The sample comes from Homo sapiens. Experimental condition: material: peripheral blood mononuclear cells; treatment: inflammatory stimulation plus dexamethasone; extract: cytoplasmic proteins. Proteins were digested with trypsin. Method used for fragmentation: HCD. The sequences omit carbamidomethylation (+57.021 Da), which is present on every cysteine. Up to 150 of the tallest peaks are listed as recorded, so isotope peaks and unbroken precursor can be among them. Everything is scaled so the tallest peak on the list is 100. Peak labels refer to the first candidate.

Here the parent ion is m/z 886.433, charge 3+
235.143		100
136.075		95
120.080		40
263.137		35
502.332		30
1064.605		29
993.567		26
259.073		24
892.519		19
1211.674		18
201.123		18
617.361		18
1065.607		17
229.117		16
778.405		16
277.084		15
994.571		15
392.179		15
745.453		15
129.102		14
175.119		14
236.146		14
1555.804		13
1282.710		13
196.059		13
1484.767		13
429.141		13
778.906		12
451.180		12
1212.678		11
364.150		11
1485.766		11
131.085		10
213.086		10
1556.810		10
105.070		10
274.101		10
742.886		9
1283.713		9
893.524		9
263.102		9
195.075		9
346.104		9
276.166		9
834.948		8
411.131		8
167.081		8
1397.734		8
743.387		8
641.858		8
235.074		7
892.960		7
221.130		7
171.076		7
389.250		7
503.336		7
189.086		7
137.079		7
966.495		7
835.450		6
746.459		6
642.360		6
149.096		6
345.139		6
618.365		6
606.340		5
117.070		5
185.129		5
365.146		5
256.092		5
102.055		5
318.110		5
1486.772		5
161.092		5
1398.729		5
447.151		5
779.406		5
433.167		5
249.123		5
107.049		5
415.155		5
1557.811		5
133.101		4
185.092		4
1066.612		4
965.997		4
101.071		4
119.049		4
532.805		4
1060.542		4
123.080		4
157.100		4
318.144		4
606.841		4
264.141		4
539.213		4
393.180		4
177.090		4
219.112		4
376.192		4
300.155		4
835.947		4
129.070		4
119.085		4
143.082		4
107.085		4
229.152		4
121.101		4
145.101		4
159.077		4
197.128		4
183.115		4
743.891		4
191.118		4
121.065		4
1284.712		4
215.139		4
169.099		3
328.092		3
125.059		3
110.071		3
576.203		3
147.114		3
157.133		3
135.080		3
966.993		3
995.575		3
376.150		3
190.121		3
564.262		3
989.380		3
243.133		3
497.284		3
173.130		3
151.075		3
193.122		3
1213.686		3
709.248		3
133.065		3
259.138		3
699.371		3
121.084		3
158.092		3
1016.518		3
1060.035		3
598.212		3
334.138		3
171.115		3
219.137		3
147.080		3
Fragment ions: 175.12 y1 | 276.17 y2 | 389.25 y3 | 502.33 y4 | 617.36 y5 | 745.45 y6 | 892.52 y7 | 993.57 y8 | 497.28 y8^2+ | 1064.61 y9 | 532.81 y9^2+ | 1211.67 y10 | 606.34 y10^2+ | 1282.71 y11 | 641.86 y11^2+ | 1397.73 y12 | 699.37 y12^2+ | 1484.77 y13 | 742.89 y13^2+ | 1555.80 y14 | 778.41 y14^2+ | 834.95 y15^2+ | 966.00 y17^2+ | 1016.52 y18^2+ | 1060.04 y19^2+ | 263.14 b2 | 392.18 b3 | 539.21 b4 | 989.38 b8 | 158.09 y1-NH3 | 259.14 y2-NH3 | 235.14 a2 | 157.13 int(IA-CO) | 159.08 int(AS) | 161.09 int(ST-CO) | 171.08 int(ST-H2O) | 185.13 int(IA) | 189.09 int(ST) | 191.12 int(AF-CO) | 197.13 int(LT-H2O) | 201.12 int(VE-CO) | 215.14 int(LT) | 219.11 int(AF) | 229.12 int(VE) | 235.07 int(M(ox)S) | 249.12 int(TF) | 256.09 int(ASD-H2O) | 259.07 int(EM(ox)-H2O) | 263.10 int(FD) | 274.10 int(ASD) | 277.08 int(EM(ox)) | 300.16 int(DIA) | 334.14 int(DAF) | 345.14 int(ASDA) | 364.15 int(TFD) | 376.15 int(VEM(ox)) | 451.18 int(STFD) | 102.06 imm(E) | 120.08 imm(F) | 136.08 imm(Y) | 121.08 imm(F) iso1 | 137.08 imm(Y) iso1 | 236.15 a2 iso1 | 264.14 b2 iso1 | 393.18 b3 iso1 | 503.34 y4 iso1 | 606.84 y10^2+ iso1 | 618.37 y5 iso1 | 642.36 y11^2+ iso1 | 743.39 y13^2+ iso1 | 743.89 y13^2+ iso2 | 746.46 y6 iso1 | 778.91 y14^2+ iso1 | 779.41 y14^2+ iso2 | 835.45 y15^2+ iso1 | 835.95 y15^2+ iso2 | 893.52 y7 iso1 | 966.50 y17^2+ iso1 | 966.99 y17^2+ iso2 | 994.57 y8 iso1 | 995.58 y8 iso2 | 1060.54 y19^2+ iso1 | 1065.61 y9 iso1 | 1066.61 y9 iso2 | 1212.68 y10 iso1 | 1213.69 y10 iso2 | 1283.71 y11 iso1 | 1284.71 y11 iso2 | 1398.73 y12 iso1 | 1485.77 y13 iso1 | 1486.77 y13 iso2 | 1556.81 y14 iso1 | 1557.81 y14 iso2
Shortlist:
1. YVEM(ox)STFDIASDAFATFKDLLTR, 99%
Modified residues: oxidation on M4 | Molecular formula: C120H181N27O39S | Theoretical neutral mass: 2656.2731 Da | Cleavages seen: 20 of 22 | Protein's organism: Homo sapiens | Order taken from the database: Y1-V2, F7-D8